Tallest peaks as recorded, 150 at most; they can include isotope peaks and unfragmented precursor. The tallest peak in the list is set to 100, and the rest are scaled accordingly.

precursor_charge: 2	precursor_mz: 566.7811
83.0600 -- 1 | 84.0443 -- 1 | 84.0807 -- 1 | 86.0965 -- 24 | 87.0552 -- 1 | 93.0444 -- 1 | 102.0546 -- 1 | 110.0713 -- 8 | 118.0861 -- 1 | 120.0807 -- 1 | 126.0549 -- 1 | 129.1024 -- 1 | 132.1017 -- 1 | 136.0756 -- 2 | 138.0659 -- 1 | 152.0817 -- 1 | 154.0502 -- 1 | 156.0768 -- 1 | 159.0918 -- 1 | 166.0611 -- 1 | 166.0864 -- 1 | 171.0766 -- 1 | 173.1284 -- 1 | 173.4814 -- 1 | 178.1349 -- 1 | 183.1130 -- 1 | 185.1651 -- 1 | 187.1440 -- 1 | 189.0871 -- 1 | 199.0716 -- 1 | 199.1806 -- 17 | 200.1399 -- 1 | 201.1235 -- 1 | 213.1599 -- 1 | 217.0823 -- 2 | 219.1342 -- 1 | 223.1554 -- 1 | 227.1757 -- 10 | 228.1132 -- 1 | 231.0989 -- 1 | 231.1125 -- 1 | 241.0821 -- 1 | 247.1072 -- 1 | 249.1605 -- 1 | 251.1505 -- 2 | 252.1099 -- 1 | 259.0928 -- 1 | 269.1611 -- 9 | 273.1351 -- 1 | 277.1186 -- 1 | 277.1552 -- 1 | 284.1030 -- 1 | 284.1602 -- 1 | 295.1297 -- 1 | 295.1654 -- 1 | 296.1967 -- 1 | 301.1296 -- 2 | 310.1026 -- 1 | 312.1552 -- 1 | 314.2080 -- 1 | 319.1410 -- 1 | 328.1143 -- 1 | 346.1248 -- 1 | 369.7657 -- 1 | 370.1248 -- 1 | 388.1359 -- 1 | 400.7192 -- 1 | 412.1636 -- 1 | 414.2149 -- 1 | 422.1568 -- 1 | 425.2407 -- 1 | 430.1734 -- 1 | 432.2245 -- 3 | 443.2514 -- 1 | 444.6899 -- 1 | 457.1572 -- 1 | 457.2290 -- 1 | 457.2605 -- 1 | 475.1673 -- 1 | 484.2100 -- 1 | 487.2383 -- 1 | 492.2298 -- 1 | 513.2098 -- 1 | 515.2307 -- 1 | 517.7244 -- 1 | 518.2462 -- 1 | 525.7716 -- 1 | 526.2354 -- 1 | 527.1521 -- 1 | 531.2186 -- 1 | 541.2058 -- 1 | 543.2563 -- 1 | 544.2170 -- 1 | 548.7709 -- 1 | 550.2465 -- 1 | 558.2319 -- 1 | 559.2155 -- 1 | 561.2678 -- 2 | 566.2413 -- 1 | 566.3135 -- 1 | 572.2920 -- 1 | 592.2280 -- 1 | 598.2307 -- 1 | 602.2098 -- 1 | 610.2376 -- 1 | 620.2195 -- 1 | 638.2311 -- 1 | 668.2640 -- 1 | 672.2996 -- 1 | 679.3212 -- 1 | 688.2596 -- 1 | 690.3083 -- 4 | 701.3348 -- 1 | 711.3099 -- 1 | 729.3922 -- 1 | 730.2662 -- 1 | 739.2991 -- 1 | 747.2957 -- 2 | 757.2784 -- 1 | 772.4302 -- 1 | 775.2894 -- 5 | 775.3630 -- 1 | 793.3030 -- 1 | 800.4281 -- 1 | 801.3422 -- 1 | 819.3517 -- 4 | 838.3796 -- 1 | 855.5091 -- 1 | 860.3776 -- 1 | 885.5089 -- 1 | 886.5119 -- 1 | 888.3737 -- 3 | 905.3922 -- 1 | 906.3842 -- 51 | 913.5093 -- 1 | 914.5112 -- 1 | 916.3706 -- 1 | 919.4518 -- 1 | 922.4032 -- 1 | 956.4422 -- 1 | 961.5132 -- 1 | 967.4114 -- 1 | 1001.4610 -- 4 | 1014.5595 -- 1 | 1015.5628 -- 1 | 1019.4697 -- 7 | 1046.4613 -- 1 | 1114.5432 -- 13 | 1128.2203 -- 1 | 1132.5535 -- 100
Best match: LLSEEEYHL, 99%
Modifications: none; Calculated monoisotopic mass: 1131.5448 Da; Share of listed intensity explained: 83%; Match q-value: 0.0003; Protein's organism: Homo sapiens; Measured neutral mass: 1131.548 Da; Order not fixed by the main ion series: none
Interpreted peaks: 132.1017 y1, 269.1611 y2, 432.2245 y3, 561.2678 y4, 690.3083 y5, 819.3517 y6, 906.3842 y7, 1019.4697 y8, 227.1757 b2, 314.2080 b3, 443.2514 b4, 572.2920 b5, 701.3348 b6, 1001.4610 b8, 251.1505 y2-H2O, 414.2149 y3-H2O, 543.2563 y4-H2O, 672.2996 y5-H2O, 801.3422 y6-H2O, 888.3737 y7-H2O, 444.6899 y7-H2O²⁺, 296.1967 b3-H2O, 425.2407 b4-H2O, 492.2298 b8-H2O²⁺, 199.1806 a2, 1132.5535 parent, 173.1284 LS-CO internal, 183.1130 LS-H2O internal, 189.0871 SE-CO internal, 199.0716 SE-H2O internal, 201.1235 LS internal, 217.0823 SE internal, 231.0989 EE-CO internal, 241.0821 EE-H2O internal, 259.0928 EE internal, 273.1351 YH-CO internal, 301.1296 YH internal, 328.1143 SEE-H2O internal, 346.1248 SEE internal, 370.1248 EEE-H2O internal, 388.1359 EEE internal, 412.1636 EYH-H2O internal, 422.1568 EEY internal, 430.1734 EYH internal, 475.1673 SEEE internal, 559.2155 EEYH internal, 84.0443 immonium E-H2O, 86.0965 immonium L/I, 102.0546 immonium E, 110.0713 immonium H, 136.0756 immonium Y

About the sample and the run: Species sampled: Homo sapiens. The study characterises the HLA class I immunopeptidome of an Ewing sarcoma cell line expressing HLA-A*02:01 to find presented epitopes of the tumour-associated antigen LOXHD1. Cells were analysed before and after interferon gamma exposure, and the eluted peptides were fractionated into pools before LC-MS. The sample: run type: fraction series; strain: SK-N-MC expressing HLA-A*02:01; material: cells; health: Ewing sarcoma; treatment: untreated; extract: HLA class I peptides (bb7.2 immunoprecipitation); fraction: 1. No protease was used to prepare these peptides. What were the spectra measured on? Orbitrap Fusion.